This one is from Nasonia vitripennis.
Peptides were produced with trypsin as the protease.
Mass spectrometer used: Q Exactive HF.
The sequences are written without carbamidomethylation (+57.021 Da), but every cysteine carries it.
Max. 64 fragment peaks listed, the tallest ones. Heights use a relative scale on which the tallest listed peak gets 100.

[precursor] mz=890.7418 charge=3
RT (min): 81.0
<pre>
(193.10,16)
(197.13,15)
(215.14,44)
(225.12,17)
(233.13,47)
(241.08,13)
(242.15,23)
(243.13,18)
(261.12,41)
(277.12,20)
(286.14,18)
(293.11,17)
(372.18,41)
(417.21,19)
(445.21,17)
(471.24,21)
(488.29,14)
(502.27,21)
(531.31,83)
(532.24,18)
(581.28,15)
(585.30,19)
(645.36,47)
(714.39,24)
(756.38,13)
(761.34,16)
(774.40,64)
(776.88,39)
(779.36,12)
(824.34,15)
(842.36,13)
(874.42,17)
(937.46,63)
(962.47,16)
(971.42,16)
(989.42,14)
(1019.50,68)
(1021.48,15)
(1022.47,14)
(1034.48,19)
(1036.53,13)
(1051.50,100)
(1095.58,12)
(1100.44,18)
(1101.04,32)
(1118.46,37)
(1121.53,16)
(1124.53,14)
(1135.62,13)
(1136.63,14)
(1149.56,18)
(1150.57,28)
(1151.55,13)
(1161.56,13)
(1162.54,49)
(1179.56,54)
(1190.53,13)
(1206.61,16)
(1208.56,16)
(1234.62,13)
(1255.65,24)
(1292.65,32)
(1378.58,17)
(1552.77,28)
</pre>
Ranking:
1) EIGYSYEFEPYLQNYENPSTVK | 90%
Modifications: none
Elemental formula: C123H172N26O41
Monoisotopic mass: 2669.2173 Da
Error: -5.1 ppm
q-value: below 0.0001
Protein match: Uncharacterized protein (A0A7M7G0T6)
Protein's organism: Nasonia vitripennis
Observed mass: 2669.204 Da
Marked peaks:
<pre>
(193.10,16) [?]
(197.13,15) [?]
(215.14,44) [a2]
(225.12,17) [b2-H2O]
(233.13,47) [int. PY-CO]
(241.08,13) [?]
(242.15,23) [int. LQ]
(243.13,18) [b2]
(261.12,41) [int. PY]
(277.12,20) [int. EF]
(286.14,18) [int. PST]
(293.11,17) [int. YE]
(372.18,41) [?]
(417.21,19) [?]
(445.21,17) [b4-H2O]
(471.24,21) [?]
(488.29,14) [?]
(502.27,21) [int. PYLQ]
(531.31,83) [y5]
(532.24,18) [b5-H2O]
(581.28,15) [y10-H2O^2+]
(585.30,19) [?]
(645.36,47) [y6]
(714.39,24) [?]
(756.38,13) [?]
(761.34,16) [?]
(774.40,64) [y7]
(776.88,39) [y13^2+]
(779.36,12) [?]
(824.34,15) [b7-H2O]
(842.36,13) [b7]
(874.42,17) [?]
(937.46,63) [y8]
(962.47,16) [?]
(971.42,16) [b8-H2O]
(989.42,14) [b8]
(1019.50,68) [?]
(1021.48,15) [?]
(1022.47,14) [?]
(1034.48,19) [y9-NH3]
(1036.53,13) [?]
(1051.50,100) [y9]
(1095.58,12) [?]
(1100.44,18) [?]
(1101.04,32) [?]
(1118.46,37) [b9]
(1121.53,16) [?]
(1124.53,14) [?]
(1135.62,13) [?]
(1136.63,14) [?]
(1149.56,18) [?]
(1150.57,28) [?]
(1151.55,13) [?]
(1161.56,13) [y10-H2O]
(1162.54,49) [y10-NH3]
(1179.56,54) [y10]
(1190.53,13) [?]
(1206.61,16) [?]
(1208.56,16) [?]
(1234.62,13) [?]
(1255.65,24) [?]
(1292.65,32) [y11]
(1378.58,17) [b11]
(1552.77,28) [y13]
</pre>